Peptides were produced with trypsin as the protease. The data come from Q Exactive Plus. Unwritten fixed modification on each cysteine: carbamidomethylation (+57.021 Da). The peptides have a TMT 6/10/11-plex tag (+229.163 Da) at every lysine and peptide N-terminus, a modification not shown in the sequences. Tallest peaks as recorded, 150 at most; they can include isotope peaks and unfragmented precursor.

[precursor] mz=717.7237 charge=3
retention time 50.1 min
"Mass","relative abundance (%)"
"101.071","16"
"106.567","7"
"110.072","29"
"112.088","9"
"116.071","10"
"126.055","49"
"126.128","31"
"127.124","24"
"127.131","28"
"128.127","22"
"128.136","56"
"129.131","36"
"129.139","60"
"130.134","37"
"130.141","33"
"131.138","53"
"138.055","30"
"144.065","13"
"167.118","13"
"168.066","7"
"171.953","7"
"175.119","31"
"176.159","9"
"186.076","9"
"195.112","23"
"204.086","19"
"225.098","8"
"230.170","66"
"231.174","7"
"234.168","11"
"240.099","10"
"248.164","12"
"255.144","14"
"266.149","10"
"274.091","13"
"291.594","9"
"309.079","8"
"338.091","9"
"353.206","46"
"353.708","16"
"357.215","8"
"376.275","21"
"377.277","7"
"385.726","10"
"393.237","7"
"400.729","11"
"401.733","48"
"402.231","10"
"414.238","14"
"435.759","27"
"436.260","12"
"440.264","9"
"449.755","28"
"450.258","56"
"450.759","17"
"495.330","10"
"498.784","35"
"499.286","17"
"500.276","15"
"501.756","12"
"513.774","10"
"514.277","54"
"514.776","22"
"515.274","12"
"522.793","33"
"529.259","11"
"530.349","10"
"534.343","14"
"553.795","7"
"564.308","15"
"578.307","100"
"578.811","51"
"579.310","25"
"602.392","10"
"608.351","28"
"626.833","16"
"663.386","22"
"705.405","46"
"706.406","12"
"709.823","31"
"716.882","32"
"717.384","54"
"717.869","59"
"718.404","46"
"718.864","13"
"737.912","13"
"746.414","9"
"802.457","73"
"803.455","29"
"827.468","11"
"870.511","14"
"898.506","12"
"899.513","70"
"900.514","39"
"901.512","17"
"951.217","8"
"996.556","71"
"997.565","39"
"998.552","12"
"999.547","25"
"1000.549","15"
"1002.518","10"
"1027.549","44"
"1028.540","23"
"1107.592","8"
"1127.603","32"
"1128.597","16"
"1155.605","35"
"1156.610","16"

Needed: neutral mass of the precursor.
Taking the proton mass 1.00728 off the m/z and then multiplying by 3 gives 2150.149 Da.

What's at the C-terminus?
R = arginine.

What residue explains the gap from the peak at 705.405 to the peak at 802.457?
The residue matching the gap of 97.052 is proline (P), residue mass 97.053.

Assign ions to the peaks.
175.119: y1
440.264: y4
608.351: y6
705.405: y7
353.206: y7^2+
802.457: y8
401.733: y8^2+
899.513: y9
450.258: y9^2+
996.556: y10
498.784: y10^2+
357.215: b6^2+
385.726: b7^2+
827.468: b8
414.238: b8^2+
898.506: b9
449.755: b9^2+
1027.549: b10
514.277: b10^2+
1155.605: b11
578.307: b11^2+
626.833: b12^2+
255.144: y2-17
1107.592: y11-17
870.511: a9
999.547: a10
167.118: int PP-28
195.112: int PP
266.149: int PPA
101.071: immonium Q
112.088: immonium R-17
230.170: cleaved tag
126.128: tag reporter
127.124: tag reporter
127.131: tag reporter
128.127: tag reporter
128.136: tag reporter
129.131: tag reporter
129.139: tag reporter
130.134: tag reporter
130.141: tag reporter
131.138: tag reporter
231.174: cleaved tag M+1
353.708: y7^2+ M+1
402.231: y8^2+ M+1
450.759: y9^2+ M+1
499.286: y10^2+ M+1
514.776: b10^2+ M+1
515.274: b10^2+ M+2
578.811: b11^2+ M+1
579.310: b11^2+ M+2
706.406: y7 M+1
803.455: y8 M+1
900.514: y9 M+1
901.512: y9 M+2
997.565: y10 M+1
1000.549: a10 M+1
1156.610: b11 M+1

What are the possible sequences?
RGGAAAGGAEQPPPPPAPAPR
Probability correct: 0.99
Close rivals: none in contention

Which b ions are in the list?
b6, b7, b8, b9, b10, b11 and b12.

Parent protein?
Xylosyltransferase 1 (XYLT1, A0A8C0Q363), residues 46 to 66.

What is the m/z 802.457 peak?
That peak, m/z 802.457, is y8: the last 8 residues (PPPAPAPR), charge 1+.